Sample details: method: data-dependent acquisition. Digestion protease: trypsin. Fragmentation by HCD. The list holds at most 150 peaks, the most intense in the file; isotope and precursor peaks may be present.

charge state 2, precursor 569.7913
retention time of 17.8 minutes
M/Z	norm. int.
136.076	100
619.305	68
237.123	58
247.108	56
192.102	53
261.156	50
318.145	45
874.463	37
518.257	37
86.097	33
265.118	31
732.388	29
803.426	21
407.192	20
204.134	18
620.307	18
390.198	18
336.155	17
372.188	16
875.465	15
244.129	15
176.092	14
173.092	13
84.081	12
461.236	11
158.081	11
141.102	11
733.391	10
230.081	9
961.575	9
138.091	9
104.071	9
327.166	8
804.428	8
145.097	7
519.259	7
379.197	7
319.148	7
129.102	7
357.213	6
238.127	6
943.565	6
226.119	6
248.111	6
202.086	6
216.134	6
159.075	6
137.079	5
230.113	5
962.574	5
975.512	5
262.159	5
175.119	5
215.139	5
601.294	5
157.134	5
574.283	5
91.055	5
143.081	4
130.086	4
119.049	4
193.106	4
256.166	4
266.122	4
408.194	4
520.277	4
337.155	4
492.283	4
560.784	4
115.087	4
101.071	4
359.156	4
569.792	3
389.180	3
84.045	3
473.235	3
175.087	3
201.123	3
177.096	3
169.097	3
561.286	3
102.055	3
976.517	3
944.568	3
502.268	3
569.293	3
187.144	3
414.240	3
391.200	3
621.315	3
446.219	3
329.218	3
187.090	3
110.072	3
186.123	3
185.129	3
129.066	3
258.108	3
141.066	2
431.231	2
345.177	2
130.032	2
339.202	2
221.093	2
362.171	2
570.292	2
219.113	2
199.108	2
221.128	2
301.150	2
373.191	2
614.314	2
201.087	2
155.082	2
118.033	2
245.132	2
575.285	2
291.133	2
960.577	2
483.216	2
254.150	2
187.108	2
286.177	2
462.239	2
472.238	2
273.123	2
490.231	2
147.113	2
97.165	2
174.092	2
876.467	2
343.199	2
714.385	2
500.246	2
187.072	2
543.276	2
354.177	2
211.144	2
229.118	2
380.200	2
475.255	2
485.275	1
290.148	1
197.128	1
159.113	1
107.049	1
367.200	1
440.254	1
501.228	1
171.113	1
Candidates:
* YTAAITGAE[Carbamidomethyl]GK (prob. 70%)
Fragment matches: 84.081 [K-NH3 immonium], 86.097 [L/I immonium], 101.071 [int. GA-CO], 115.087 [int. AA-CO], 129.066 [int. GA], 129.102 [y(1)-H2O], 130.086 [y(1)-NH3], 136.076 [Y immonium], 137.079 [Y immonium 13C], 141.066 [int. TG-H2O], 143.081 [int. AA], 145.097 [int. TA-CO], 147.113 [y(1)], 155.082 [int. TA-H2O], 157.134 [int. AI-CO], 159.075 [int. TG], 173.092 [int. TA], 185.129 [int. AI], 186.123 [y(2)-H2O], 187.108 [y(2)-NH3], 187.144 [int. IT-CO], 197.128 [int. IT-H2O], 204.134 [y(2)], 215.139 [int. IT], 226.119 [int. TAA-H2O], 230.113 [int. TGA], 237.123 [a(2)], 238.127 [a(2) 13C], 244.129 [int. TAA], 245.132 [int. TAA 13C], 247.108 [b(2)-H2O], 248.111 [b(2)-H2O 13C], 256.166 [int. AAI], 258.108 [int. AE[Carbamidomethyl]], 265.118 [b(2)], 266.122 [b(2) 13C], 286.177 [int. AIT], 301.150 [y(6)-H2O++], 318.145 [b(3)-H2O], 319.148 [b(3)-H2O 13C], 336.155 [b(3)], 337.155 [b(3) 13C], 343.199 [int. AITG], 357.213 [int. TAAI], 372.188 [y(3)-H2O], 373.191 [y(3)-H2O 13C], 379.197 [a(4)], 380.200 [a(4) 13C], 389.180 [b(4)-H2O], 390.198 [y(3)], 391.200 [y(3) 13C], 407.192 [b(4)], 408.194 [b(4) 13C], 461.236 [y(4)], 462.239 [y(4) 13C], 492.283 [a(5)], 500.246 [y(5)-H2O], 501.228 [y(5)-NH3], 502.268 [b(5)-H2O], 518.257 [y(5)], 519.259 [y(5) 13C], 520.277 [b(5)], 560.784 [precursor-H2O++], 561.286 [precursor-H2O++ 13C], 569.792 [precursor++], 570.292 [precursor++ 13C], 601.294 [y(6)-H2O], 619.305 [y(6)], 620.307 [y(6) 13C], 621.315 [y(6) 13C2], 714.385 [y(7)-H2O], 732.388 [y(7)], 733.391 [y(7) 13C], 803.426 [y(8)], 804.428 [y(8) 13C], 874.463 [y(9)], 875.465 [y(9) 13C], 876.467 [y(9) 13C2], 975.512 [y(10)], 976.517 [y(10) 13C]